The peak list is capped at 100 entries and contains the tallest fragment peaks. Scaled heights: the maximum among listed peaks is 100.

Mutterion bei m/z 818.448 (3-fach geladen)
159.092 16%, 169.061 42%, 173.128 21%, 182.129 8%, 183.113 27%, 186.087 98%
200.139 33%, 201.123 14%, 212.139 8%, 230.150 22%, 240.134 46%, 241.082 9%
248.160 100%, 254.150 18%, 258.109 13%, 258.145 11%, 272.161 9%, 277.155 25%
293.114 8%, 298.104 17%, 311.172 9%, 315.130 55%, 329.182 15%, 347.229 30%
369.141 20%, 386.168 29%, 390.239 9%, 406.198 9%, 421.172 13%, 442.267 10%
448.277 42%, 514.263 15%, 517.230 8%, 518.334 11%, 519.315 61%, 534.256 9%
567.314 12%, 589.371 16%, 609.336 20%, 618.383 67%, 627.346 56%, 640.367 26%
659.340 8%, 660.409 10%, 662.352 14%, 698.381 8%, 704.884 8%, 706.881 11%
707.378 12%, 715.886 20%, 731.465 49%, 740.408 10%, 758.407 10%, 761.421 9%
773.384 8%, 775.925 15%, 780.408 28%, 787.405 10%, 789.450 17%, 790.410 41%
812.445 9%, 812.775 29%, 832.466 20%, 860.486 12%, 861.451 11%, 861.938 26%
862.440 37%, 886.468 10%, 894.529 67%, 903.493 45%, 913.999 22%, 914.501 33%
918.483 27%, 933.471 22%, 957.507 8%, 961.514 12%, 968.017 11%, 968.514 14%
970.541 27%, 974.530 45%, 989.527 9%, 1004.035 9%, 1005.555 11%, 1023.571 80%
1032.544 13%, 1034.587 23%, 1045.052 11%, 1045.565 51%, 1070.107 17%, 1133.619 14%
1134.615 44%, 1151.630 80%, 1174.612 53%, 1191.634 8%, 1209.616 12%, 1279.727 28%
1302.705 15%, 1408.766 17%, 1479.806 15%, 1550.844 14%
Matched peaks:
- 248.160: y2
- 186.087: b2
- 1151.630: y10
- 1023.571: y9
- 618.383: y6
- 894.529: y8
- 519.315: y5
- 627.346: b6
- 315.130: b3
- 1174.612: b11
- 1045.565: b10
- 731.465: y7
- 240.134: internal EK-H2O
- 903.493: b8
- 974.530: b9
- 169.061: b2-NH3
- 448.277: y4
- 790.410: b7
- 862.440: b15²⁺ 13C
- 914.501: y16²⁺ 13C
- 200.139: internal AK
- 347.229: y3
- 812.775: p-NH3³⁺
- 386.168: b4
- 1279.727: y11
- 780.408: b14²⁺
- 183.113: internal TV-H2O
- 970.541: y17²⁺
- 918.483: b16²⁺
- 861.938: b15²⁺
- 640.367: y11²⁺
- 277.155: internal LY
- 1034.587: y18²⁺
- 913.999: y16²⁺
- 230.150: y2-H2O
- 173.128: internal TV-CO
- 369.141: b4-NH3
- 715.886: b13²⁺
- 609.336: b6-H2O
- 832.466: y15²⁺
- 254.150: internal VAT-H2O
- 1070.107: y19²⁺
- 1408.766: y12
- 298.104: b3-NH3
- 329.182: internal EAK
- 1479.806: y13
- 514.263: b5
- 1302.705: b12
- 775.925: y14²⁺
- 1550.844: y14
- 968.514: b17²⁺ 13C
- 201.123: internal TV
- 1133.619: y10-H2O
- 421.172: internal QEY
- 258.109: internal QE
- 567.314: y10-H2O²⁺
- 707.378: b13-NH3²⁺
- 1045.052: b19-H2O²⁺
- 258.145: internal EK
- 706.881: b13-H2O²⁺
- 968.017: b17²⁺
- 1005.555: y9-H2O
- 518.334: internal KLYL
- 442.267: internal EAKL
- 740.408: y13²⁺
- 886.468: b8-NH3
- 406.198: internal EYI
- 390.239: internal LYL
- 311.172: internal EAK-H2O
- 812.445: p-H2O³⁺
- 534.256: internal QEYI
- 272.161: internal VAT
- 773.384: b7-NH3
- 957.507: b9-NH3
- 293.114: internal EY
- 704.884: y12²⁺
Best hit: GQEAKLYLAAEKQEYIVATVTK
Assignment confidence: 99%
Next best: none
Modifications: none
Matched intensity: 87%
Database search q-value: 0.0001
Measured neutral mass: 2452.322 Da

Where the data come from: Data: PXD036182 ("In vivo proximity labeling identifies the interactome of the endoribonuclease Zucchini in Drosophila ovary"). Organism of origin: Drosophila melanogaster. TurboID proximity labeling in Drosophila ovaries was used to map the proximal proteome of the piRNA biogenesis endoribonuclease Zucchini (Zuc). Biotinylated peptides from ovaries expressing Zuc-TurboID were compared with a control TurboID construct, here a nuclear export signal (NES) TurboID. Sample conditions: material: ovary; genotype: transgenic Zucchini-TurboID; treatment: bait: Zucchini-TurboID; extract: streptavidin-enriched biotinylated peptides. The peptides come from proteins digested with trypsin. Fragmentation: HCD; instrument: Orbitrap Eclipse.